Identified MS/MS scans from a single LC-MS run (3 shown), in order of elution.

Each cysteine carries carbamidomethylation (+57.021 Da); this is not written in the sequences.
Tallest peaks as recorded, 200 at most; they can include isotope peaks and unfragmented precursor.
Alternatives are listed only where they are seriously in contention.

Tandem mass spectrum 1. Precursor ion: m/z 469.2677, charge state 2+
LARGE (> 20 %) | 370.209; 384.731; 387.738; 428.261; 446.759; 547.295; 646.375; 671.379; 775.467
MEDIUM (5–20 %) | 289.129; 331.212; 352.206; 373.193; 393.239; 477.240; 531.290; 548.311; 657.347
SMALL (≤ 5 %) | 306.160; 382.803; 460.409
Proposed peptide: YKVQLMR
Match probability: 0.98
Competing matches: nothing close
Fragment ions: 306.160 y2, 547.295 y4, 646.375 y5, 387.738 y6++, 289.129 y2-NH3, 373.193 internal QLM

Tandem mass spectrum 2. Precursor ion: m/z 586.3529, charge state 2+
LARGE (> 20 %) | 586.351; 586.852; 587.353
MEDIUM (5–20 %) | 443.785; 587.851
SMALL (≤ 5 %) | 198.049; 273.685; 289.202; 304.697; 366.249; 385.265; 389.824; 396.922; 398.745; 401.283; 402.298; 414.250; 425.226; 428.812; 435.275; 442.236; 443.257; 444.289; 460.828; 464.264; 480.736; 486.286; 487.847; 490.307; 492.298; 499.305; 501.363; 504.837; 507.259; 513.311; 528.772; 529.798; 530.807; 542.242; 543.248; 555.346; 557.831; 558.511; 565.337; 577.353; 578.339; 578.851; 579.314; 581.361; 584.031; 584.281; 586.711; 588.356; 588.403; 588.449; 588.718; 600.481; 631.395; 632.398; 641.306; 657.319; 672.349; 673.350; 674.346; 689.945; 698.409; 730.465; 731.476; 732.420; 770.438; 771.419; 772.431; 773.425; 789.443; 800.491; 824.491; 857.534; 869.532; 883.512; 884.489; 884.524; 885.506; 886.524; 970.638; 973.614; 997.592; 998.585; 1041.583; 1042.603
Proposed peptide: IGDRVMVLIR
Match probability: 0.99
Competing matches: nothing close
Fragment ions: 401.283 y3, 631.395 y5, 730.465 y6, 443.785 y7++, 442.236 b4, 672.349 b6, 771.419 b7, 884.489 b8, 997.592 b9, 499.305 b9++, 869.532 y7-NH3, 435.275 y7-NH3++, 492.298 y8-H2O++, 1041.583 y9-NH3, 577.353 prec-H2O++, 586.351 prec++, 486.286 internal RVMV, 444.289 y7++ iso1, 586.852 prec++ iso1, 587.353 prec++ iso2, 587.851 prec++ iso3, 632.398 y5 iso1, 673.350 b6 iso1

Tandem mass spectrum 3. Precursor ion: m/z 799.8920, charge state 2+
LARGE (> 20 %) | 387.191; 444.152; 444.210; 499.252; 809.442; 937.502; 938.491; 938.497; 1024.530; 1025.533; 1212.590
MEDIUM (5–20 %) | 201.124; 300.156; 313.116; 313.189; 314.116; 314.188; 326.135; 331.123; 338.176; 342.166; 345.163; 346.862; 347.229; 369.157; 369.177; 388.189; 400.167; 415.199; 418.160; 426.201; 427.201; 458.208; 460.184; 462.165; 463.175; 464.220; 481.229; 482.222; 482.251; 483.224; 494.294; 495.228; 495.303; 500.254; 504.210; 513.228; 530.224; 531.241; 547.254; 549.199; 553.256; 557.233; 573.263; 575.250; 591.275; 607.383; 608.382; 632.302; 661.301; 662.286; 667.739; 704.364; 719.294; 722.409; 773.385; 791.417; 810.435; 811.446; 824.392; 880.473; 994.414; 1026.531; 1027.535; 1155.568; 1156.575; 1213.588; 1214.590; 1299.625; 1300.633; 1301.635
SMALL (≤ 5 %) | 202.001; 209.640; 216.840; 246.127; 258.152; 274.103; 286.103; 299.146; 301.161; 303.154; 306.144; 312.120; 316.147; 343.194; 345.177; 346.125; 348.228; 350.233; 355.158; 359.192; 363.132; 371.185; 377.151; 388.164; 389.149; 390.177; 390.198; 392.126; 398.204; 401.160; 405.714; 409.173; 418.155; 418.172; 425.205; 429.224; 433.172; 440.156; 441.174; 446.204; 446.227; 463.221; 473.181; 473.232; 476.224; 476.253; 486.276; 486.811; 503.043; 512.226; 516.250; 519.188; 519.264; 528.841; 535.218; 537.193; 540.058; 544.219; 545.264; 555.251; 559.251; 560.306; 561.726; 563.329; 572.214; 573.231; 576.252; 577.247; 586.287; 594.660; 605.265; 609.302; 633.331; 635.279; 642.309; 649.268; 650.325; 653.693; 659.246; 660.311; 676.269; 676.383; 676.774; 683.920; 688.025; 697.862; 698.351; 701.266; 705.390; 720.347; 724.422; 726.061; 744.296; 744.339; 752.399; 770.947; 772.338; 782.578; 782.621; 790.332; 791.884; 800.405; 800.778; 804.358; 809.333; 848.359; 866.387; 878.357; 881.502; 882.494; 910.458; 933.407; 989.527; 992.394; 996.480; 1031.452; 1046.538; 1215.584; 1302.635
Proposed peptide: ADLSGMSGASDLFISK
Match probability: 0.99
Competing matches: nothing close
Fragment ions: 347.229 y3, 494.294 y4, 607.383 y5, 722.409 y6, 809.442 y7, 880.473 y8, 937.502 y9, 1024.530 y10, 1155.568 y11, 1212.590 y12, 1299.625 y13, 650.325 y13++, 300.156 b3, 387.191 b4, 444.210 b5, 575.250 b6, 662.286 b7, 719.294 b8, 790.332 b9, 992.394 b11, 705.390 y6-NH3, 697.862 y14-H2O++, 698.351 y14-NH3++, 369.177 b4-H2O, 426.201 b5-H2O, 557.233 b6-H2O, 772.338 b9-H2O, 359.192 a4, 547.254 a6, 201.124 internal LS, 274.103 internal ASD, 331.123 internal GASD, 363.132 internal SGMS, 463.221 internal SDLF, 576.252 b6 iso1, 608.382 y5 iso1, 938.497 y9 iso1, 1025.533 y10 iso1, 1026.531 y10 iso2, 1027.535 y10 iso3, 1213.588 y12 iso1, 1214.590 y12 iso2, 1215.584 y12 iso3, 1300.633 y13 iso1, 1301.635 y13 iso2, 1302.635 y13 iso3

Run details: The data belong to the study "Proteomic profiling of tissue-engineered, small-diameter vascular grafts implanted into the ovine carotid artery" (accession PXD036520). The specimen is from Ovis aries. Cleaved with trypsin. Spectrometer: timsTOF Pro.